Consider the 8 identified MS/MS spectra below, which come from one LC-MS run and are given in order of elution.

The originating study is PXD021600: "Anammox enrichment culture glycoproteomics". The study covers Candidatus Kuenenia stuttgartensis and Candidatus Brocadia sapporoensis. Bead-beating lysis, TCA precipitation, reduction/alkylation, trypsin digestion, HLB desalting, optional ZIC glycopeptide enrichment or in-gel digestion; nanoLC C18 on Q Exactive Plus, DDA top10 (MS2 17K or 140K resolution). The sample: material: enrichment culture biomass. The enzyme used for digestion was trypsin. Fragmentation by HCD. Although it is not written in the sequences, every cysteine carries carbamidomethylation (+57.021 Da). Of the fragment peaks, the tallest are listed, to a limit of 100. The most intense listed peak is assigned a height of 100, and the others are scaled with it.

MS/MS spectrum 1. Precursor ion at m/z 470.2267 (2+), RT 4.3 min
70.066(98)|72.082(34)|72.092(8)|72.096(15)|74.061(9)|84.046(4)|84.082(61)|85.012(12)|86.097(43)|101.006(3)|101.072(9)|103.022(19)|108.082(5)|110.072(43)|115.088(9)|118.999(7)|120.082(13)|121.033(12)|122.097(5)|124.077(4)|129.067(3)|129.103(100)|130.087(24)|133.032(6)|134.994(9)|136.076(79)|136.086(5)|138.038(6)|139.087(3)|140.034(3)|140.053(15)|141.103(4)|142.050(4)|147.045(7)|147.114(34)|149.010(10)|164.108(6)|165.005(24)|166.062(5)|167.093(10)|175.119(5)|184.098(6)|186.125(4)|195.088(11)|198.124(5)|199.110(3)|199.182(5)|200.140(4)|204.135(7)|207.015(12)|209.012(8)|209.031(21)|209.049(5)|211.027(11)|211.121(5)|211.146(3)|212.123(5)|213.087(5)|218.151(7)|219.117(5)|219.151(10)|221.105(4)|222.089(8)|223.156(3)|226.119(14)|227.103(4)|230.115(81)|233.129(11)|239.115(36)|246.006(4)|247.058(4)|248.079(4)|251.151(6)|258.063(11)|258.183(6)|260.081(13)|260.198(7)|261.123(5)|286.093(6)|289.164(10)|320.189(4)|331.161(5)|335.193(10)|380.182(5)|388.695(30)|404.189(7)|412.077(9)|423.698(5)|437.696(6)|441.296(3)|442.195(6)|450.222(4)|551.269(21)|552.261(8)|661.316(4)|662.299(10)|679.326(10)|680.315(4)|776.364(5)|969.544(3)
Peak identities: 70.07 [imm. P], 74.06 [imm. T], 84.05 [imm. Q-NH3], 84.08 [imm. K-NH3], 101.07 [imm. Q], 129.10 [y1-H2O+], 130.09 [y1-NH3+], 136.08 [imm. Y], 147.11 [y1+], 233.13 [a2+], 261.12 [b2+], 331.16 [y6-H2O++], 335.19 [y3+], 380.18 [y7-NH3++], 388.70 [y7++], 442.20 [internal PQTD], 450.22 [y4+], 551.27 [y5+], 661.32 [y6-H2O+], 662.30 [y6-NH3+], 679.33 [y6+]
Best candidate: YPQTDSTK, probability 99%
Modified residues: none; Elemental formula: C40H62N10O16; Precursor mass error: +4.6 ppm; Observed mass: 938.439 Da

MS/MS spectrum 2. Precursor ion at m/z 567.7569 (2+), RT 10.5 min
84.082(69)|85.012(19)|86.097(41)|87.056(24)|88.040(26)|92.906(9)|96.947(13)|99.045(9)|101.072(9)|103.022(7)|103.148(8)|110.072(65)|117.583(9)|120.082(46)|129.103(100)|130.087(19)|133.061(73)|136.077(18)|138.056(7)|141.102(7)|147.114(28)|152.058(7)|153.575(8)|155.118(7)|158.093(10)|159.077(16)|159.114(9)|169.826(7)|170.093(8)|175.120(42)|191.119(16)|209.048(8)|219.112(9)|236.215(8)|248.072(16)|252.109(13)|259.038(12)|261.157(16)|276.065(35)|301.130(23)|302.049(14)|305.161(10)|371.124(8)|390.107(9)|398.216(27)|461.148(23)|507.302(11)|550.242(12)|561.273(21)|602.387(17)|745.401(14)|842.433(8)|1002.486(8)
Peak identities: 84.08 [imm. K-NH3], 86.10 [imm. L/I], 87.06 [imm. N], 88.04 [a1+], 110.07 [imm. H], 129.10 [y1-H2O+], 130.09 [y1-NH3+], 136.08 [imm. Y], 147.11 [y1+], 248.07 [a2+], 261.16 [y2+], 276.07 [b2+], 390.11 [b3+], 398.22 [y3+], 461.15 [b4+], 561.27 [y4+], 745.40 [y6+]
Best candidate: DCNAIYHNK, probability 99%
Modified residues: only the fixed ones; Elemental formula: C47H71N15O16S; Precursor mass error: +6.0 ppm; Observed mass: 1133.499 Da

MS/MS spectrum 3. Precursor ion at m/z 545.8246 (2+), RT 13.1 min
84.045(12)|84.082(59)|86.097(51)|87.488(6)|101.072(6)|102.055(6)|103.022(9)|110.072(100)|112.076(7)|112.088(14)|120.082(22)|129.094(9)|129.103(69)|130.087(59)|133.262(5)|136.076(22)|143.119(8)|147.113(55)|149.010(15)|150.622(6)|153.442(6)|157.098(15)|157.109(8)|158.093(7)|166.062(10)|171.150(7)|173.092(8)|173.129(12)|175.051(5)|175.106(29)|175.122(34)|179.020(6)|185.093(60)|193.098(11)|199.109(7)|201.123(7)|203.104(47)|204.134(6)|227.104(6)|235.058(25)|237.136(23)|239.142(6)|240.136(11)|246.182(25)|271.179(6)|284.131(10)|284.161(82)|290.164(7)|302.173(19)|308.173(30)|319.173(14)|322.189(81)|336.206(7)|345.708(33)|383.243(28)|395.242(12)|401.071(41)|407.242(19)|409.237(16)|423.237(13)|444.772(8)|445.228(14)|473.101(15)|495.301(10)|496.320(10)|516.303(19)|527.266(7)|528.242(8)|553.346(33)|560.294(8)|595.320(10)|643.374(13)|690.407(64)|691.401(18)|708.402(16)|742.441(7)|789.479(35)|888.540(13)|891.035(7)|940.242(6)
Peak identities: 84.08 [imm. K-NH3], 86.10 [imm. L/I], 110.07 [imm. H], 129.10 [y1-H2O+], 130.09 [y1-NH3+], 147.11 [y1+], 173.13 [internal TV-CO], 175.11 [a2+], 185.09 [b2-H2O+], 201.12 [internal TV], 203.10 [b2+], 237.14 [internal VH], 246.18 [y2+], 284.16 [b3-H2O+], 302.17 [b3+], 308.17 [internal HGL], 336.21 [internal VVH], 345.71 [y6++], 383.24 [y3+], 395.24 [y7++], 407.24 [internal VHGL], 423.24 [b8++], 444.77 [y8++], 495.30 [y9++], 496.32 [y4+], 553.35 [y5+], 595.32 [b6+], 690.41 [y6+], 708.40 [b7+], 789.48 [y7+], 888.54 [y8+]
Best candidate: TTVVHGLHVK, probability 99%
Modified residues: none; Elemental formula: C49H83N15O13; Precursor mass error: +4.7 ppm; Observed mass: 1089.635 Da

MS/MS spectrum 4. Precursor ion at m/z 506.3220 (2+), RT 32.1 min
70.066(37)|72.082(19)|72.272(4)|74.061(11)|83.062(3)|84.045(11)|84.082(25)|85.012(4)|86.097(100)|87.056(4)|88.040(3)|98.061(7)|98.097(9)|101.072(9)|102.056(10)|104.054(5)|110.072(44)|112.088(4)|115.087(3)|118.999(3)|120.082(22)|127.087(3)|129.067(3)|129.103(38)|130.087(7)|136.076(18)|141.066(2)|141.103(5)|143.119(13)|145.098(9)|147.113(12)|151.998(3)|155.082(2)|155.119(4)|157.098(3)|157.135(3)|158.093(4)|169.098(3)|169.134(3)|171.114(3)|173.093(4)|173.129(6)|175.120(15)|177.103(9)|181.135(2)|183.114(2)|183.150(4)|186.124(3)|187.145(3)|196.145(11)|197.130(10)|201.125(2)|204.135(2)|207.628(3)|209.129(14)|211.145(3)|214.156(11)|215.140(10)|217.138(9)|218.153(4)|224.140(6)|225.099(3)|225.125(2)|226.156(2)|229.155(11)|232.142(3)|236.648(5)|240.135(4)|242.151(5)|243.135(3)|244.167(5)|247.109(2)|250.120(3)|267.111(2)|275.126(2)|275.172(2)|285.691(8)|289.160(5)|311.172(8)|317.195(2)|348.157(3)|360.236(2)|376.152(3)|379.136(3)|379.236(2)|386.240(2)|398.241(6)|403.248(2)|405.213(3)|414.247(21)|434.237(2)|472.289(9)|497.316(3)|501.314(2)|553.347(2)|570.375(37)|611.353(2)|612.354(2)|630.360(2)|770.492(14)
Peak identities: 70.07 [imm. P], 84.05 [imm. Q-NH3], 84.08 [imm. K-NH3], 86.10 [imm. L/I], 101.07 [a1+], 112.09 [imm. R-NH3], 158.09 [y1-NH3+], 175.12 [y1+], 214.16 [a2+], 224.14 [b2-H2O+], 225.13 [b2-NH3+], 232.14 [y2+], 242.15 [b2+], 285.69 [y5++], 311.17 [b3-H2O+], 360.24 [y3+], 497.32 [precursor-H2O++], 553.35 [y5-NH3+], 570.38 [y5+], 770.49 [y7+]
Best candidate: QLSIPIKGR, probability 99%
Modified residues: none; Elemental formula: C45H82N14O12; Precursor mass error: +5.7 ppm; Observed mass: 1010.629 Da

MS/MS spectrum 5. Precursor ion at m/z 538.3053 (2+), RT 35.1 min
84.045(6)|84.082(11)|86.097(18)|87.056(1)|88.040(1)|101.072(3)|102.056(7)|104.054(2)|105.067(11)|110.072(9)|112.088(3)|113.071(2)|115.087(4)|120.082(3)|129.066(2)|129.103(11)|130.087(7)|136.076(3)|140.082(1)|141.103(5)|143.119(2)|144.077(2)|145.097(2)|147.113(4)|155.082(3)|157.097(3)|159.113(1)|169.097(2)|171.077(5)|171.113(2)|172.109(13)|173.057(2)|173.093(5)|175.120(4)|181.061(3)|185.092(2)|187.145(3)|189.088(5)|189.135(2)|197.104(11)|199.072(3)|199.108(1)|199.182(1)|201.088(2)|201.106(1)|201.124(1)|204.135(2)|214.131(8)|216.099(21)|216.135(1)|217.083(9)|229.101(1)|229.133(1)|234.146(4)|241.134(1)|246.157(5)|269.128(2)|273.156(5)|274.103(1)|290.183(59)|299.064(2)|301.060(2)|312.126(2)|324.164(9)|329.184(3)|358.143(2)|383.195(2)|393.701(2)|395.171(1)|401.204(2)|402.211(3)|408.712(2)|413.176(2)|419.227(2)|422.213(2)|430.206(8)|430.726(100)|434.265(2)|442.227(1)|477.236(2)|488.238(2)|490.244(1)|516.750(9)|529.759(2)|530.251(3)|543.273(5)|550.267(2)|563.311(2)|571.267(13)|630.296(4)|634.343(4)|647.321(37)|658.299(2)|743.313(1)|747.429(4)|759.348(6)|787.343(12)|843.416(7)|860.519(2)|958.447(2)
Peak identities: 84.05 [imm. E-H2O], 84.08 [imm. K-NH3], 86.10 [imm. L/I], 101.07 [imm. Q], 102.06 [imm. E], 129.10 [y1-H2O+], 130.09 [y1-NH3+], 147.11 [y1+], 199.07 [b2-NH3+], 216.10 [b2+], 216.14 [y2-H2O+], 234.15 [y2+], 273.16 [y5-H2O++], 329.18 [b3+], 434.27 [y4+], 563.31 [y5+], 634.34 [y6+], 747.43 [y7+], 860.52 [y8+]
Best candidate: SQIIAESISK, probability 90%
Modified residues: none; Elemental formula: C46H82N12O17; Precursor mass error: +3.7 ppm; Observed mass: 1074.596 Da

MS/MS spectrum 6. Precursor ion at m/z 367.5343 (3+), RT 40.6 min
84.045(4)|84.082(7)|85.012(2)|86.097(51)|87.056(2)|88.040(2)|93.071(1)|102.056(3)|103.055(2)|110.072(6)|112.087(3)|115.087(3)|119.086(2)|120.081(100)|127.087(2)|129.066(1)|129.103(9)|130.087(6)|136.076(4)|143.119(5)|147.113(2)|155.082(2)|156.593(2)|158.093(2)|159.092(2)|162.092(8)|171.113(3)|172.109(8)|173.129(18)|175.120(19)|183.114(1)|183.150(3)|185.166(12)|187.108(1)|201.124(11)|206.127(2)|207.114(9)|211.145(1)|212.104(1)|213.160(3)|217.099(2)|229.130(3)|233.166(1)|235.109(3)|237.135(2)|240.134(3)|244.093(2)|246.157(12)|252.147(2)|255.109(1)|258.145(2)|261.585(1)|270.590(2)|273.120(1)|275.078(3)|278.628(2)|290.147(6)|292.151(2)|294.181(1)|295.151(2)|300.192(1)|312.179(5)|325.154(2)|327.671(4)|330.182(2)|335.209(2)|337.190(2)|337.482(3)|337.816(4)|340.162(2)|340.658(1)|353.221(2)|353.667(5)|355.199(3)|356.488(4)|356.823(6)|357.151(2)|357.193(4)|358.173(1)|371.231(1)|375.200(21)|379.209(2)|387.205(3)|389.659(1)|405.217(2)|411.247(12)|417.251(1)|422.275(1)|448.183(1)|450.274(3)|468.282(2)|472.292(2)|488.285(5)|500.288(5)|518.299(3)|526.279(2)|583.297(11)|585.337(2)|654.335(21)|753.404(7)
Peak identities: 86.10 [imm. L/I], 88.04 [imm. D], 110.07 [imm. H], 112.09 [imm. R-NH3], 120.08 [imm. F], 129.07 [internal AG], 143.12 [internal VA-CO], 156.59 [y2++], 158.09 [y1-NH3+], 171.11 [internal VA], 173.13 [internal SL-CO], 175.12 [y1+], 183.11 [internal SL-H2O], 185.17 [internal LV-CO], 201.12 [internal SL], 206.13 [y3++], 207.11 [a2+], 213.16 [internal LV], 217.10 [b2-H2O+], 235.11 [b2+], 237.14 [internal VH], 244.09 [internal AGD], 292.15 [y5++], 295.15 [y2-NH3+], 300.19 [internal SLV], 312.18 [y2+], 327.67 [y6++], 330.18 [b3-H2O+], 371.23 [internal SLVA], 411.25 [y3+], 500.29 [b5-H2O+], 518.30 [b5+], 526.28 [y4+], 583.30 [y5+], 654.34 [y6+], 753.40 [y7+]
Best candidate: FSLVAGDVHR, probability 99%
Modified residues: none; Elemental formula: C49H77N15O14; Precursor mass error: +3.3 ppm; Observed mass: 1099.581 Da

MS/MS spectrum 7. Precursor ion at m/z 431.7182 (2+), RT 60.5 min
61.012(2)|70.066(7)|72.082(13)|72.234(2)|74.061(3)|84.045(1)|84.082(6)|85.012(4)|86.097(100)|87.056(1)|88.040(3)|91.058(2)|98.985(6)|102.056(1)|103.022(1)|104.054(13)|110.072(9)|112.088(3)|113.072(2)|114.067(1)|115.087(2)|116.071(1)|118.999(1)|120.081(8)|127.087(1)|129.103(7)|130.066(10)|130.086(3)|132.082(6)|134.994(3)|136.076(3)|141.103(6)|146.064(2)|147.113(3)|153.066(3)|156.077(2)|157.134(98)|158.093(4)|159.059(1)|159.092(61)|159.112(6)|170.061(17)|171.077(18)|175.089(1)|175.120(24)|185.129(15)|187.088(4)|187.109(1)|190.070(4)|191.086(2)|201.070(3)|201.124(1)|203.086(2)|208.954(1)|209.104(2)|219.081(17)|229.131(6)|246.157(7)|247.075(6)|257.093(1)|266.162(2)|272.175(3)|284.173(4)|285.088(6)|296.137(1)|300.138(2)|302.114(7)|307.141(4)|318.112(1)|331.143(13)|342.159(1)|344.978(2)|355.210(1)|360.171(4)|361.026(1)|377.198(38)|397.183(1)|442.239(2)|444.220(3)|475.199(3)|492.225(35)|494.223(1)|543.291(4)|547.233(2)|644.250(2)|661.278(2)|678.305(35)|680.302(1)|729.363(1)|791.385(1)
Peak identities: 86.10 [imm. L/I], 88.04 [imm. D], 104.05 [imm. M], 112.09 [imm. R-NH3], 157.13 [a2+], 158.09 [y1-NH3+], 159.09 [imm. W], 175.09 [internal MA-CO], 175.12 [y1+], 185.13 [b2+], 203.09 [internal MA], 219.08 [internal DM-CO], 229.13 [y2-NH3+], 246.16 [y2+], 247.08 [internal DM], 302.11 [internal WD], 318.11 [internal DMA], 331.14 [y5-NH3++], 360.17 [y3-NH3+], 377.20 [y3+], 475.20 [y4-NH3+], 492.23 [y4+], 661.28 [y5-NH3+], 678.31 [y5+], 791.39 [y6+]
Best candidate: ALWDMAR, probability 99%
Modified residues: none; Elemental formula: C38H59N11O10S; Precursor mass error: +6.0 ppm; Observed mass: 861.422 Da

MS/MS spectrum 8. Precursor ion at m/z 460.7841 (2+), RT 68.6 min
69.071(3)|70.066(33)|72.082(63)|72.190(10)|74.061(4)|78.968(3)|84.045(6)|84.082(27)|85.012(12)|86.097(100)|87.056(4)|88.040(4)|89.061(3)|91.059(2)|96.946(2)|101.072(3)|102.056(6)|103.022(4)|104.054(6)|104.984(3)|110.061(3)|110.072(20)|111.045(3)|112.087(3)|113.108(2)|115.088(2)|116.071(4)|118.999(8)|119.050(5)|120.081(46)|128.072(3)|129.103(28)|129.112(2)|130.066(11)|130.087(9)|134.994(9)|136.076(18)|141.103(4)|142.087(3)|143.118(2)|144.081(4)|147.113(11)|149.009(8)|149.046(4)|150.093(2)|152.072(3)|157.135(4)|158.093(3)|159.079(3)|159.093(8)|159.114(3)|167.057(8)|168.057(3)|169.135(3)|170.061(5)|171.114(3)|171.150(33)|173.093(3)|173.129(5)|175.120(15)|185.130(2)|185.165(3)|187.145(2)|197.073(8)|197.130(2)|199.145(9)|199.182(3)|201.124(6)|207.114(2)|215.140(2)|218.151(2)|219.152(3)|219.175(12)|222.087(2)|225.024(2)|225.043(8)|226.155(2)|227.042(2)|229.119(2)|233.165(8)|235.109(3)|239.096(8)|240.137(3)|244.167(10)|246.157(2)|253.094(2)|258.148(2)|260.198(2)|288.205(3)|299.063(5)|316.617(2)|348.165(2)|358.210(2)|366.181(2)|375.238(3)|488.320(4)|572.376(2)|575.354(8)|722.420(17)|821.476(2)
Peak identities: 72.08 [imm. V], 86.10 [imm. L/I], 112.09 [imm. R-NH3], 120.08 [imm. F], 158.09 [y1-NH3+], 171.15 [a2+], 175.12 [y1+], 199.15 [b2+], 288.21 [y2+], 358.21 [y3-NH3+], 375.24 [y3+], 488.32 [y4+], 575.35 [y5+], 722.42 [y6+]
Best candidate: VVFSISLR, probability 99%
Modified residues: none; Elemental formula: C43H73N11O11; Precursor mass error: +4.9 ppm; Observed mass: 919.554 Da